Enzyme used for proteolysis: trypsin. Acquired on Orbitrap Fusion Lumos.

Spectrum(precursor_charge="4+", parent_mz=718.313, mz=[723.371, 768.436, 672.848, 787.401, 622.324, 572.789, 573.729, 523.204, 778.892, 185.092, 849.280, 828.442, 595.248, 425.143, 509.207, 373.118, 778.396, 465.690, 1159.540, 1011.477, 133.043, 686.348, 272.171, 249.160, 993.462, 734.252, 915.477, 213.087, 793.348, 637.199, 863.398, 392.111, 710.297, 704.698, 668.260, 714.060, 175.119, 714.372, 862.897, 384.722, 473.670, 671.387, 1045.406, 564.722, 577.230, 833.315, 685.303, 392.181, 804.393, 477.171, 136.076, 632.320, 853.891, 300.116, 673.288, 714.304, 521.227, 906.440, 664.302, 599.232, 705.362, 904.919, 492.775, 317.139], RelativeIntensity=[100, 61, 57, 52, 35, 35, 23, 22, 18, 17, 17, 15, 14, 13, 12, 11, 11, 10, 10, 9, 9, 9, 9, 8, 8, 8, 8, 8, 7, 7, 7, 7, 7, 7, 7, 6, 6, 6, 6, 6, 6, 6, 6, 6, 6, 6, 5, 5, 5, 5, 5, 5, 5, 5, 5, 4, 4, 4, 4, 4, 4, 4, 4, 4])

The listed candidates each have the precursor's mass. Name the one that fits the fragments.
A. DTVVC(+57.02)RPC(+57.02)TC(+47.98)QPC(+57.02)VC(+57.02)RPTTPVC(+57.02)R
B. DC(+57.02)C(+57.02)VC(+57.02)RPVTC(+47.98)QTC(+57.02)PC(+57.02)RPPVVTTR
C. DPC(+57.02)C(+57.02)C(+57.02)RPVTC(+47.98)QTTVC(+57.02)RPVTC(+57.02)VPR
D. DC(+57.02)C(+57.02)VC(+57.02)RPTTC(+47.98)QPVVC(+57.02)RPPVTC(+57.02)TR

Choice C (DPC(+57.02)C(+57.02)C(+57.02)RPVTC(+47.98)QTTVC(+57.02)RPVTC(+57.02)VPR).

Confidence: 90%
Peak assignments: 175.119 [y1], 272.171 [y2], 632.320 [y5], 828.442 [y7], 492.775 [y8(2+)], 572.789 [y9(2+)], 622.324 [y10(2+)], 672.848 [y11(2+)], 723.371 [y12(2+)], 787.401 [y13(2+)], 862.897 [y14(2+)], 1011.477 [y17(2+)], 213.087 [b2], 373.118 [b3], 849.280 [b6], 425.143 [b6(2+)], 473.670 [b7(2+)], 1045.406 [b8], 523.204 [b8(2+)], 573.729 [b9(2+)], 778.396 [y13-H2O(2+)], 778.892 [y13-NH3(2+)], 853.891 [y14-H2O(2+)], 564.722 [b9-H2O(2+)], 185.092 [a2], 714.060 [precursor-NH3(4+)], 317.139 [C(+57.02)R internal], 477.171 [C(+57.02)C(+57.02)R internal], 577.230 [PVTC(+47.98)Q internal], 637.199 [C(+57.02)C(+57.02)C(+57.02)R internal], 734.252 [PC(+57.02)C(+57.02)C(+57.02)R internal], 133.043 [Imm-C(cam)], 863.398 [y14(2+) 13C]